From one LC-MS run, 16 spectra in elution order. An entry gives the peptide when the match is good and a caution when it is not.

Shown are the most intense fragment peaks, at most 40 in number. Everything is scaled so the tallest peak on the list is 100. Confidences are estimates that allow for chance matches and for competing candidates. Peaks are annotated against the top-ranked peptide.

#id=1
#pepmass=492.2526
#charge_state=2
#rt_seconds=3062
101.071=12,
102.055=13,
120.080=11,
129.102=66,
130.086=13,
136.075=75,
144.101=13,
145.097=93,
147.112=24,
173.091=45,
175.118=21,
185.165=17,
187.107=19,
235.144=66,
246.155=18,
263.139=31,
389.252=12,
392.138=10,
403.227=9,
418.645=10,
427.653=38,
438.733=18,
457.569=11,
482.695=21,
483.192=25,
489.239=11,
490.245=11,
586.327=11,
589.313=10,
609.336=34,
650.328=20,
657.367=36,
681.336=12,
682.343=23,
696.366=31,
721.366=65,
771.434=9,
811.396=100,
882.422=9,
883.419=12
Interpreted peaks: {"y1": 175.118, "y2": 246.155, "y6": 650.328, "y7": 721.366, "b2": 263.139, "y6-CH4SO": 586.327, "y7-CH4SO": 657.367, "a2": 235.144, "Imm-Y": 136.075}
Proposed sequence: VYASIM[Oxidation]GAR
Match confidence: 80%

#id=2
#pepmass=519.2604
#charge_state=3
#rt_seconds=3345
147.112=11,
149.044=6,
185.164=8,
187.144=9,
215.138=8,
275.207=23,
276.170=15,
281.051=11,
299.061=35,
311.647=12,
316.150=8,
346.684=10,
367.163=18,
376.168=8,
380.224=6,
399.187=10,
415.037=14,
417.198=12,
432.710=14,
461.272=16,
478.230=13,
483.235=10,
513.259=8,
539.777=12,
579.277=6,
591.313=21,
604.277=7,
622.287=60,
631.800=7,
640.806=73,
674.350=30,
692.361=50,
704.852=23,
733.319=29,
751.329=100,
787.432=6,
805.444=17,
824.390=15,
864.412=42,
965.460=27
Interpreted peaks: {"y1": 147.112, "y2": 275.207, "y4": 461.272, "y5": 622.287, "y5++": 311.647, "y6": 751.329, "y6++": 376.168, "y7": 864.412, "y7++": 432.710, "y8": 965.460, "y8++": 483.235, "y9++": 539.777, "y11++": 640.806, "y12++": 704.852, "b2": 276.170, "b4": 478.230, "b5": 591.313, "b6": 692.361, "b6++": 346.684, "b7": 805.444, "y5-H2O": 604.277, "y6-H2O": 733.319, "y6-H2O++": 367.163, "y11-H2O++": 631.800, "b6-H2O": 674.350, "b7-H2O": 787.432, "prec-H2O+++": 513.259, "int(IT-CO)": 187.144, "int(IT)": 215.138, "int(SDI)": 316.150, "int(SDIT)": 417.198}
Proposed sequence: FKSDITIEC[+58.0055]GEKK
Match confidence: 90%

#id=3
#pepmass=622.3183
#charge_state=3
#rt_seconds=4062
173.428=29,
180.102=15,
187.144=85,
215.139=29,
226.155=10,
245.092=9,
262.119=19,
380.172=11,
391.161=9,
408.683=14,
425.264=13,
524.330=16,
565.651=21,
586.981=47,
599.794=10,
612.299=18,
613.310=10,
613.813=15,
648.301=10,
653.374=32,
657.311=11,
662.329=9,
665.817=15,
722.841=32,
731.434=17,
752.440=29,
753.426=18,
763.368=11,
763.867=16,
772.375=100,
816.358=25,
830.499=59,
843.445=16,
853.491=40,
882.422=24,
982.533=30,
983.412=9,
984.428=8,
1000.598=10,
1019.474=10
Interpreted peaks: {"y6": 731.434, "y7": 830.499, "y9": 1000.598}
Proposed sequence: MAVEETGM[Oxidation]GIVEDKVIK
Match confidence: 45%
Competing matches: M[Oxidation]AVEETGMGIVEDKVIK, 10%
Localization is not certain.

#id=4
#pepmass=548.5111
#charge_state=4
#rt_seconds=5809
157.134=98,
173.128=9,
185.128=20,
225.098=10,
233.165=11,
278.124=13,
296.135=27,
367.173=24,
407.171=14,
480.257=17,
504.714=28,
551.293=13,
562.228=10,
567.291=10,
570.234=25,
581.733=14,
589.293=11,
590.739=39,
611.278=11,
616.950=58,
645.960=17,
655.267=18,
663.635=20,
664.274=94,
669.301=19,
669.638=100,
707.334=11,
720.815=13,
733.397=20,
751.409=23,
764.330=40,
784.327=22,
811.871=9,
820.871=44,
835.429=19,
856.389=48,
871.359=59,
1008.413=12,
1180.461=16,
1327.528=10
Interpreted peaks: {"y3": 407.171, "y4": 570.234, "y5": 669.301, "y6": 784.327, "y7": 871.359, "y8": 1008.413, "y8++": 504.714, "y9++": 562.228, "y10": 1180.461, "y10++": 590.739, "y11": 1327.528, "y11++": 664.274, "y12++": 720.815, "y13++": 764.330, "y14++": 820.871, "y15++": 856.389, "y16+++": 616.950, "y17+++": 645.960, "y18+++": 669.638, "y19+++": 707.334, "b2": 185.128, "b5": 480.257, "b6": 551.293, "b8": 751.409, "y10-H2O++": 581.733, "y11-H2O++": 655.267, "y14-H2O++": 811.871, "b8-H2O": 733.397, "a2": 157.134, "int(SH)": 225.098, "int(ASH-H2O)": 278.124, "int(ASH)": 296.135, "int(ASHA)": 367.173}
Proposed sequence: AIASHALSIFGDHSDVYAC[+58.0055]R
Match confidence: 45%
Competing matches: ALASHALSIFGDHSDVYAC[+58.0055]R, 45%
Leucine and isoleucine cannot be told apart here.

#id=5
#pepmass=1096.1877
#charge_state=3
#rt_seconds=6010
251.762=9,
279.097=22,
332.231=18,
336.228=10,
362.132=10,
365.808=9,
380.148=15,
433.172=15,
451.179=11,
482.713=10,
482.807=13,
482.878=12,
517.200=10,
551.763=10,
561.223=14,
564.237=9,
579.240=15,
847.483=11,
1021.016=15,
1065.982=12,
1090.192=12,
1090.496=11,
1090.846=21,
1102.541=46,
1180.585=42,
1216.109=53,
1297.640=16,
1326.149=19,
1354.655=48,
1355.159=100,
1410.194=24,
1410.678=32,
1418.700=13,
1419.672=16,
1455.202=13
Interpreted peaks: {"y3": 332.231, "y8": 847.483, "y20++": 1021.016, "y21++": 1102.541, "y23++": 1180.585, "y24++": 1216.109, "y25++": 1297.640, "y26++": 1326.149, "y27++": 1354.655, "y28++": 1418.700, "b2": 279.097, "b3": 380.148, "b4": 451.179, "b5": 579.240, "y28-NH3++": 1410.194, "b3-H2O": 362.132, "b4-H2O": 433.172, "b5-H2O": 561.223, "prec-H2O+++": 1090.192, "prec-NH3+++": 1090.496, "y27++ isotope": 1355.159}
Proposed sequence: YDTAQGGYAGVYGQGLHTVEAGEDSITVDGKK
Match confidence: 90%
Modifications: none | Molecular formula: C142H216N38O52 | Precursor mass error: -0.4 ppm | Bond coverage: 12 of 31 | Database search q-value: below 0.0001

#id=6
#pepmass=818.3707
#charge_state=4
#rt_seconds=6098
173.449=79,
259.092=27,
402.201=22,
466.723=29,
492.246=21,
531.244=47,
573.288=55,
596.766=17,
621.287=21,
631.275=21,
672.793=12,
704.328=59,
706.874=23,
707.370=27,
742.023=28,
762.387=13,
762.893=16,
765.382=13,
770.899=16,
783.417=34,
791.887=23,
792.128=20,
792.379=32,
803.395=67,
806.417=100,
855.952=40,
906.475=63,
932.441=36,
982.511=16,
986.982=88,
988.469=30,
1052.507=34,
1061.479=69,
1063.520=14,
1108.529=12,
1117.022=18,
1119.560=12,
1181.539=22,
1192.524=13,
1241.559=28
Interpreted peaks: {"y5": 573.288, "y7": 783.417, "y10": 982.511, "y14++": 706.874, "y15++": 770.899, "y16++": 806.417, "y17++": 855.952, "y18++": 906.475, "y19++": 986.982, "y20++": 1052.507, "y21++": 1117.022, "y22++": 1181.539, "y15-NH3++": 762.387, "b3-CH4SO": 402.201, "int(EE)": 259.092, "int(IYSQ)": 492.246, "y14++ isotope": 707.370, "y15-NH3++ isotope": 762.893}
Proposed sequence: [+42.0106]-M[+15.9949]IYSQEVEEMC[+58.0055]TVAQGVHHGAAPIPEEAK
Match confidence: 90%
Protein's organism: [Clostridium] asparagiforme

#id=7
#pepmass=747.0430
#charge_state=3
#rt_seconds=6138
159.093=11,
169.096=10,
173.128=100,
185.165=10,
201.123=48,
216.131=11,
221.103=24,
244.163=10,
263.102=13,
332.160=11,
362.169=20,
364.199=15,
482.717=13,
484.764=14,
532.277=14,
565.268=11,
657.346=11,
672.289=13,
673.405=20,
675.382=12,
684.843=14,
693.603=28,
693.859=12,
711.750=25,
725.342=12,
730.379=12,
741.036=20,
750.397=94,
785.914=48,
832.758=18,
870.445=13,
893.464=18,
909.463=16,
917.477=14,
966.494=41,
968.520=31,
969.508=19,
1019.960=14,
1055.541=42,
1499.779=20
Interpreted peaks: none
Proposed sequence: unknown

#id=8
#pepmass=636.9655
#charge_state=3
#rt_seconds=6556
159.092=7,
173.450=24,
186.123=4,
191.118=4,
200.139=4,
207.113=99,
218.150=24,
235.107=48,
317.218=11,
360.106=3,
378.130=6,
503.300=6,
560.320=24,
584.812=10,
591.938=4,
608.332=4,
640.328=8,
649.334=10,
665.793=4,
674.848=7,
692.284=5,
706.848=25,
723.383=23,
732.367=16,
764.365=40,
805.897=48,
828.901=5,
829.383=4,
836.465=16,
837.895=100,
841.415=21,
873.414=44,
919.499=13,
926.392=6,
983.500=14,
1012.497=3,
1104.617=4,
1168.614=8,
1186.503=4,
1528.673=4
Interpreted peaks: {"y2": 218.150, "y3": 317.218, "y4": 503.300, "y5": 560.320, "y6": 723.383, "y7": 836.465, "y8": 983.500, "y10": 1168.614, "y10++": 584.812, "y11++": 649.334, "y12++": 706.848, "y13++": 764.365, "y14++": 837.895, "y15++": 873.414, "b2": 235.107, "b8": 926.392, "b10": 1186.503, "y2-H2O": 200.139, "y8-CH4SO": 919.499, "y10-CH4SO": 1104.617, "y11-H2O++": 640.328, "y12-CH4SO++": 674.848, "y14-CH4SO++": 805.897, "y14-NH3++": 829.383, "y15-CH4SO++": 841.415, "b13-CH4SO": 1528.673, "a2": 207.113, "int(GK)": 186.123, "int(DDE)": 360.106, "int(FDD)": 378.130, "Imm-W": 159.092}
Proposed sequence: YAFDDEGKM[Oxidation]LYGWVAK
Match confidence: 99%
Modifications: oxidation on M9 | Molecular formula: C89H125N19O26S | Precursor mass error: -0.9 ppm | Bond coverage: 13 of 15 | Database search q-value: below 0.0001 | Protein's organism: Enterocloster citroniae

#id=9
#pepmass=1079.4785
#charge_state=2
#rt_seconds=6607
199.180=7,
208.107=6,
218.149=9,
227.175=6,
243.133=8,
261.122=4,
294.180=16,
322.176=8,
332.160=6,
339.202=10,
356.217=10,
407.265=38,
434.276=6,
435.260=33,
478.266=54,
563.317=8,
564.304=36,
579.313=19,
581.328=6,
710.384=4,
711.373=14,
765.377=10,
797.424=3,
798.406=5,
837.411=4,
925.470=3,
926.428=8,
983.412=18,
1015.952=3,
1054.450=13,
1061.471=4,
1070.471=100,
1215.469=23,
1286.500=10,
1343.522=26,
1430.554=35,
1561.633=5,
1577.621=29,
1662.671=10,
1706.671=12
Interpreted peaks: {"y2": 218.149, "y4": 478.266, "y5": 579.313, "y7": 765.377, "y9": 983.412, "y10": 1054.450, "y11": 1215.469, "y12": 1286.500, "y13": 1343.522, "y14": 1430.554, "y15": 1577.621, "y16": 1706.671, "b3": 339.202, "b5": 581.328, "b2-H2O": 208.107, "b3-NH3": 322.176, "b4-H2O": 434.276, "b4-NH3": 435.260, "b5-H2O": 563.317, "b5-NH3": 564.304, "b6-H2O": 710.384, "b6-NH3": 711.373, "b7-H2O": 797.424, "b7-NH3": 798.406, "b9-H2O": 925.470, "b15-H2O": 1561.633, "b16-H2O": 1662.671, "prec-H2O++": 1070.471, "int(LL-CO)": 199.180, "int(LL)": 227.175, "int(LE)": 243.133, "int(PY)": 261.122, "int(PYA)": 332.160, "int(LLE)": 356.217}
Proposed sequence: QPLLEFSGAC[+58.0055]AGC[+58.0055]GETPYAK
Match confidence: 90%

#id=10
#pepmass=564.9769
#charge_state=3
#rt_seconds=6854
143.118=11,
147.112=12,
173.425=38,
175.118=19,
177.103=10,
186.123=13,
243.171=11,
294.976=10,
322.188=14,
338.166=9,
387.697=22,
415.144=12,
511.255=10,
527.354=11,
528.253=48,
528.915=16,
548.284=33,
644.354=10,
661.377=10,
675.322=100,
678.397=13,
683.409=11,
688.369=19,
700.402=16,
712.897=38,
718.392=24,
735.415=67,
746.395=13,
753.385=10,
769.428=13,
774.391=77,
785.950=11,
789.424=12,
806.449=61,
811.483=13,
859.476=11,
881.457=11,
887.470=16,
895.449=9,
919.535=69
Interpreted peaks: {"y1": 175.118, "y5": 678.397, "y6": 735.415, "y7": 806.449, "y8": 919.535, "b5": 528.253, "b6": 675.322, "b6++": 338.166, "b7": 774.391, "b7++": 387.697, "b8": 887.470, "y5-NH3": 661.377, "y6-NH3": 718.392, "y7-NH3": 789.424, "a7": 746.395, "a8": 859.476}
Proposed sequence: RADGQFVLAGNILYR
Match confidence: 99%
Modifications: none | Molecular formula: C76H121N23O21 | Precursor mass error: -1.1 ppm | Bond coverage: 7 of 14 | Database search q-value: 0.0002

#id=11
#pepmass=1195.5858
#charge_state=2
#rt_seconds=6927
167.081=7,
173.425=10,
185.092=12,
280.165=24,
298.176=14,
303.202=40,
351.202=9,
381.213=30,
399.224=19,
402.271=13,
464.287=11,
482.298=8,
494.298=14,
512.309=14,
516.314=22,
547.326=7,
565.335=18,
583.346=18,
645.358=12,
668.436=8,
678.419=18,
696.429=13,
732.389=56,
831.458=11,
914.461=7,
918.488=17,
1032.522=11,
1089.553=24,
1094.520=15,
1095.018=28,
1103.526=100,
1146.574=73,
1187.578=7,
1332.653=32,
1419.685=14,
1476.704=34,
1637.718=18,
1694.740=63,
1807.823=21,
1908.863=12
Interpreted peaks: {"y3": 303.202, "y4": 402.271, "y5": 516.314, "y6": 645.358, "y7": 732.389, "y8": 831.458, "y9": 918.488, "y10": 1032.522, "y11": 1089.553, "y12": 1146.574, "y13": 1332.653, "y14": 1419.685, "y15": 1476.704, "y16": 1637.718, "y17": 1694.740, "y18": 1807.823, "y19": 1908.863, "y22++": 1103.526, "b5": 482.298, "b6": 583.346, "b7": 696.429, "b9": 914.461, "y22-H2O++": 1094.520, "y22-NH3++": 1095.018, "b4-H2O": 351.202, "b5-H2O": 464.287, "b6-H2O": 565.335, "b7-H2O": 678.419, "a7": 668.436, "int(PS-H2O)": 167.081, "int(PS)": 185.092, "int(PSL-H2O)": 280.165, "int(PSL)": 298.176, "int(PSLT)": 399.224, "int(PSLTL)": 512.309}
Proposed sequence: LAPSLTLGC[+58.0055]GSWGGNSVSENVGVK
Match confidence: 90%

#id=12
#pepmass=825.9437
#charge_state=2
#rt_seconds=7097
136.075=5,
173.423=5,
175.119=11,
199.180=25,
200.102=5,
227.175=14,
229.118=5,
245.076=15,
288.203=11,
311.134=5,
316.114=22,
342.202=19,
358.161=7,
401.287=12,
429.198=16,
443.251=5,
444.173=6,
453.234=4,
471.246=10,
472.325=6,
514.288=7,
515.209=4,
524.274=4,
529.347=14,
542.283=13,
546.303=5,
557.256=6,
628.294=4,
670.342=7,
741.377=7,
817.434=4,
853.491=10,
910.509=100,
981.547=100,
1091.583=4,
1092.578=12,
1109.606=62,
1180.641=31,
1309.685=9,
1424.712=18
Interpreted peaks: none
Proposed sequence: none found

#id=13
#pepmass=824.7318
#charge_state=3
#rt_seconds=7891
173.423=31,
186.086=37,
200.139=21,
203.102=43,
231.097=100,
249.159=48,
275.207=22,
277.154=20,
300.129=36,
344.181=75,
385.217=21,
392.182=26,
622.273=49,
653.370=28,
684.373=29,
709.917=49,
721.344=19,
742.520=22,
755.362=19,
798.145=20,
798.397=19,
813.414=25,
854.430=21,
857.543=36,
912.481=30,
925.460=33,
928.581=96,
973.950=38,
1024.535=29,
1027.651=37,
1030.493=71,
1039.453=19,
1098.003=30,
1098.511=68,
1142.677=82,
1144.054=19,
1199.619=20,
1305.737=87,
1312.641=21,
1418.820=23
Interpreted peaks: {"y5": 684.373, "y6": 813.414, "y7": 912.481, "y11": 1312.641, "y16++": 973.950, "y17++": 1030.493, "y19++": 1144.054, "b2": 186.086, "b3": 300.129, "int(VEY)": 392.182}
Proposed sequence: GQNILGYNHYADDVVEYFVQK
Match confidence: 90%
Modifications: none | Molecular formula: C113H162N28O35 | Precursor mass error: -0.9 ppm | Bond coverage: 8 of 20 | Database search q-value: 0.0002

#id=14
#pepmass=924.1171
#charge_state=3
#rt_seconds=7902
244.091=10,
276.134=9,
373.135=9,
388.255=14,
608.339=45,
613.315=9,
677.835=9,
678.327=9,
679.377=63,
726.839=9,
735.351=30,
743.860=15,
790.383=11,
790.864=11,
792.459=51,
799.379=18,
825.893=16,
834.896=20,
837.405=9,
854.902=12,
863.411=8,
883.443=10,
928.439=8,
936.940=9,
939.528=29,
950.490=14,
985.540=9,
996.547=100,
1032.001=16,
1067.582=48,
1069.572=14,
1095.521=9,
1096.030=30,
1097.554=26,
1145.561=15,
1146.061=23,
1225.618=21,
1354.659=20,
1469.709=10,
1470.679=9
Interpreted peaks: none
Proposed sequence: no confident match

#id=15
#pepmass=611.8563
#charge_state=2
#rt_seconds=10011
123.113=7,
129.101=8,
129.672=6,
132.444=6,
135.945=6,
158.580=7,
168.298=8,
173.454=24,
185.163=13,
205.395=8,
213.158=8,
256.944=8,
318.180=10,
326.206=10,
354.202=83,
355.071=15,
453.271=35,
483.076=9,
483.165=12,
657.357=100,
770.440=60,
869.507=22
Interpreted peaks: none
Proposed sequence: not identified

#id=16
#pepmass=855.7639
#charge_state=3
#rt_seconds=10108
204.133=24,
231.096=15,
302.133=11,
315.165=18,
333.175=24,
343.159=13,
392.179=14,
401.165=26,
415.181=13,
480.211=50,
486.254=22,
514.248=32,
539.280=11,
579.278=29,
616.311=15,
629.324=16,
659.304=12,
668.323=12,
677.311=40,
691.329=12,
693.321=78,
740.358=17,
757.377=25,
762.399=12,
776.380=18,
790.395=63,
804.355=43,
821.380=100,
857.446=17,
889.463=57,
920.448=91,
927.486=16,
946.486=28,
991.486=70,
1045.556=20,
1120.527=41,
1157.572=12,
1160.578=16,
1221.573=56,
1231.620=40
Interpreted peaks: {"y2": 204.133, "y3": 333.175, "y4": 480.211, "y5": 579.278, "y6": 693.321, "y7": 821.380, "y8": 920.448, "y9": 991.486, "y10": 1120.527, "y11": 1221.573, "b4": 401.165, "b5": 514.248, "b6": 677.311, "b7": 790.395, "b8": 889.463, "b9": 946.486, "b10": 1045.556, "b11": 1160.578, "b12": 1231.620, "y3-H2O": 315.165, "y6-CH4SO": 629.324, "y7-CH4SO": 757.377, "y7-NH3": 804.355, "y9-CH4SO": 927.486, "y11-CH4SO": 1157.572, "b6-H2O": 659.304, "a5": 486.254, "a7": 762.399, "int(TE)": 231.096, "int(TEA)": 302.133, "int(GVDA)": 343.159, "int(DIY)": 392.179, "int(GEDI)": 415.181}
Proposed sequence: VGEDIYIVGVDALTEAVQNVM[Oxidation]EGK
Match confidence: 99%
Modifications: oxidation on M21 | Molecular formula: C111H181N27O40S | Precursor mass error: +0.7 ppm | Bond coverage: 19 of 23 | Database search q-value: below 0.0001 | Protein's organism: [Clostridium] asparagiforme

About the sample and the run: Sample details: material: cell lysate; treatment: vehicle (DMSO); time: 4 h. Digestion enzyme: trypsin. The data come from Orbitrap Fusion.